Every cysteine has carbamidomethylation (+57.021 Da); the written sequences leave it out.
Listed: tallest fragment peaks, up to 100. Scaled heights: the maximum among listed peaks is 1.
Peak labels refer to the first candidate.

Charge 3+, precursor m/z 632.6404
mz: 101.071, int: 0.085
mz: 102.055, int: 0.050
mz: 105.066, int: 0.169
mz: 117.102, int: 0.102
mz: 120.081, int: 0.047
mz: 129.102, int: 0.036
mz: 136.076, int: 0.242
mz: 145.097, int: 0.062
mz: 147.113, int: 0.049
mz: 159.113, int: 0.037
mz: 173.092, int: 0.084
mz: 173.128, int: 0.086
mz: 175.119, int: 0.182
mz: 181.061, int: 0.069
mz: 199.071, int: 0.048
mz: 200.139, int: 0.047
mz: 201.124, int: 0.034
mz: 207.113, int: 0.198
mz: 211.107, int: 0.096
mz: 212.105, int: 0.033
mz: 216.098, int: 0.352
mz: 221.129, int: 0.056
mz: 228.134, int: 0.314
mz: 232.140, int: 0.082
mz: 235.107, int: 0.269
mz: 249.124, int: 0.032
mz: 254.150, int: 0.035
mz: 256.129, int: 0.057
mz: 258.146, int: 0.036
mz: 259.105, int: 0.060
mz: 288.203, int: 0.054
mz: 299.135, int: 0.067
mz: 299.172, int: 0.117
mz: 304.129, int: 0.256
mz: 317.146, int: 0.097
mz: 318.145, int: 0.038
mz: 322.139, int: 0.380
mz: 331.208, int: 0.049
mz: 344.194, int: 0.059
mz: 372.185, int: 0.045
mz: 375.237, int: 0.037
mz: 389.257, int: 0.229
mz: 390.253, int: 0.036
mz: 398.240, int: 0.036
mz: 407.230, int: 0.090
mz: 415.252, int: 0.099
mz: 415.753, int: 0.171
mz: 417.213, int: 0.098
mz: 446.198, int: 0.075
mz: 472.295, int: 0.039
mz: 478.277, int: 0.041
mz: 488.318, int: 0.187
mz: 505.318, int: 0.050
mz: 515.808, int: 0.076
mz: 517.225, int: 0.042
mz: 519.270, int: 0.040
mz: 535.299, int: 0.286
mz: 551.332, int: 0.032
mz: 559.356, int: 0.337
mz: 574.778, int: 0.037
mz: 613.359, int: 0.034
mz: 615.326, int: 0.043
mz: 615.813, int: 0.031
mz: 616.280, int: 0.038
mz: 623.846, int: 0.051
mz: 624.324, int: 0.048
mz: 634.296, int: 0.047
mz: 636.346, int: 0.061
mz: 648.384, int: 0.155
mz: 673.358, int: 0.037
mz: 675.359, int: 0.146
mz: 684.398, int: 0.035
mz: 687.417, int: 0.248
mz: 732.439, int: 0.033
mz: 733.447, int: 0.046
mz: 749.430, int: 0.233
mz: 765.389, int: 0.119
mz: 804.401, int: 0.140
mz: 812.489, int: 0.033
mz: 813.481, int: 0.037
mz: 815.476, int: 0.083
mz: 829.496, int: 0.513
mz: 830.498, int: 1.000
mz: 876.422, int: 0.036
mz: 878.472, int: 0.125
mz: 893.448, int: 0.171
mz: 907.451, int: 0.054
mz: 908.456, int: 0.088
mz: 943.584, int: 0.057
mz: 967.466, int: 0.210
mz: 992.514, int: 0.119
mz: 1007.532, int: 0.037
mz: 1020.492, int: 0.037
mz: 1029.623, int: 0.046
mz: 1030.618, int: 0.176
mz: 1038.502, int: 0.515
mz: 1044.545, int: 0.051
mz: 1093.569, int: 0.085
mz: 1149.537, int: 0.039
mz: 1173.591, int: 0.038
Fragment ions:
immonium Q: 101.071
immonium E: 102.055
immonium F: 120.081
y1: 175.119
b2-NH3: 199.071
b2: 216.098
y2: 288.203
b3-H2O: 299.135
b3: 317.146
y4: 488.318
y5: 559.356
y6: 687.417
y7: 815.476
y9: 1044.545
y10: 1173.591
Sequence: SQTFSTAEDNQQAVTIR
P(correct): 99%
Modified residues: none | Formula: C78H126N24O31 | Calculated monoisotopic mass: 1894.9021 Da | Precursor mass error: -1.4 ppm | Share of listed intensity explained: 17% | Bonds covered: 10 of 16
Probable second peptide in the scan: VQAYEGVCIAR [z=2] - b2 228.134, b3 299.172, y4 519.270, y6 675.359, y7 804.401, y8 967.466, y9 1038.502

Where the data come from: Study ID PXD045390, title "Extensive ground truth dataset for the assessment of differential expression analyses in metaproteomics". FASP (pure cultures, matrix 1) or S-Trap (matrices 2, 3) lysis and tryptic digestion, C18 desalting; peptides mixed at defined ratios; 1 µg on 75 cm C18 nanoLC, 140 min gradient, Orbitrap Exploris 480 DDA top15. Proteolysis: trypsin. Tandem mass spectra were obtained on Orbitrap Exploris 480 by means of HCD fragmentation.